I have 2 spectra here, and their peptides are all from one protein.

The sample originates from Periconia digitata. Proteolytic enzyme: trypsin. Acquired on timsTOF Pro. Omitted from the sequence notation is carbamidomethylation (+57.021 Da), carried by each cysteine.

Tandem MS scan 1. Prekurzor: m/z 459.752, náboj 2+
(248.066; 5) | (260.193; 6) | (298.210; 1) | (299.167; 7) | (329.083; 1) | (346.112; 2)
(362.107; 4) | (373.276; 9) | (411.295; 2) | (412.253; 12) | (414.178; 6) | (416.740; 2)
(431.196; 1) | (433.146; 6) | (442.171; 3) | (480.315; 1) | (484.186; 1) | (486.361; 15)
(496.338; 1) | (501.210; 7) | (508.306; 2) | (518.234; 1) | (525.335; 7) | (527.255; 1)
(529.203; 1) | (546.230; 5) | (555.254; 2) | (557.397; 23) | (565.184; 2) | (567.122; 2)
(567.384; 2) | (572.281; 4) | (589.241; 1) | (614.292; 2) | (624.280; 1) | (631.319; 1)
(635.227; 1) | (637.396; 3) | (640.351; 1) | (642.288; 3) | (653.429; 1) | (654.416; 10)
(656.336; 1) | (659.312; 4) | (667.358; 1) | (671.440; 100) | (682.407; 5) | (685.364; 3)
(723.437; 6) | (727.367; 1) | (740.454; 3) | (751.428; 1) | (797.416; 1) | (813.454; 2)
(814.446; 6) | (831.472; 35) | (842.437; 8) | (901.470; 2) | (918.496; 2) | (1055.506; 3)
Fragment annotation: 260.193 -> y(2), 373.276 -> y(3), 486.361 -> y(4), 557.397 -> y(5), 671.440 -> y(6), 831.472 -> y(7), 248.066 -> b(2), 362.107 -> b(3), 433.146 -> b(4), 546.230 -> b(5), 659.312 -> b(6), 654.416 -> y(6)-NH3, 814.446 -> y(7)-NH3, 529.203 -> b(5)-NH3, 642.288 -> b(6)-NH3, 518.234 -> a(5), 631.319 -> a(6), 918.496 -> p, 298.210 -> ALL internal, 299.167 -> NAL internal, 346.112 -> CNA internal, 411.295 -> ALLL internal, 412.253 -> NALL internal
Putative peptide: SCNALLLK
Posterior probability: 99%

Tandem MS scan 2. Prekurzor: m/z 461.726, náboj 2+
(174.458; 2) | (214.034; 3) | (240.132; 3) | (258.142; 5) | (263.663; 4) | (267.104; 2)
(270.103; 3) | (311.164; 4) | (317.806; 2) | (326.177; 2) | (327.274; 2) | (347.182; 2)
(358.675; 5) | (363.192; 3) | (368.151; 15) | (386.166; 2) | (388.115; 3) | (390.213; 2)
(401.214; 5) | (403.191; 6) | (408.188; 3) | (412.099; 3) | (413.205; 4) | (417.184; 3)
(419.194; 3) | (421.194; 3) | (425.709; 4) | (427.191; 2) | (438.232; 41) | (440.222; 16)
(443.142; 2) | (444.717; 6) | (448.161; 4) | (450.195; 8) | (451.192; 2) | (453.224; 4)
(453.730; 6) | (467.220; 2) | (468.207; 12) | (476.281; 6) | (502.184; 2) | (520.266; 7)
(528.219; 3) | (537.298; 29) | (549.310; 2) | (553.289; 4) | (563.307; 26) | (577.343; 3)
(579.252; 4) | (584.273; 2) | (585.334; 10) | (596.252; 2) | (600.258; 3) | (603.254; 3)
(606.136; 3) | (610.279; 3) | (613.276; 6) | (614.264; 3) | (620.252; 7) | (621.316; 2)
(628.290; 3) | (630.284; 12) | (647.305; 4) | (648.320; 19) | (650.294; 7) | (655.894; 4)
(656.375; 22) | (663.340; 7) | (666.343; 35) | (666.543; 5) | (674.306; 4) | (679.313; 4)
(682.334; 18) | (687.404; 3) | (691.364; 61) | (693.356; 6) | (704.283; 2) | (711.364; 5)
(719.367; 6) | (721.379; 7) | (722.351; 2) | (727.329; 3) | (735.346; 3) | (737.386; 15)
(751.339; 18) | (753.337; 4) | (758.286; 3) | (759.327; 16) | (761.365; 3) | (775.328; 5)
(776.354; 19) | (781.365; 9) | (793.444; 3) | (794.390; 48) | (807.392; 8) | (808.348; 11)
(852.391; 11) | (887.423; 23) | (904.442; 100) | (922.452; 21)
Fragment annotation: 438.232 -> y(3), 537.298 -> y(4), 666.343 -> y(5), 737.386 -> y(6), 386.166 -> b(4), 776.354 -> b(7), 258.142 -> y(2)-NH3, 719.367 -> y(6)-H2O, 368.151 -> b(4)-H2O, 467.220 -> b(5)-H2O, 468.207 -> b(5)-NH3, 630.284 -> b(6)-H2O, 759.327 -> b(7)-NH3, 453.224 -> p-NH3++
Putative peptide: QGAEVYQK
Posterior probability: 90%

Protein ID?
Enolase (PDIGIT_LOCUS14994, A0A9W4XRQ3).

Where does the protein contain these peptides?
QGAEVYQK (185-192), SCNALLLK (340-347).

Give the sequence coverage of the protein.
Coverage = 16/438 residues = 4%.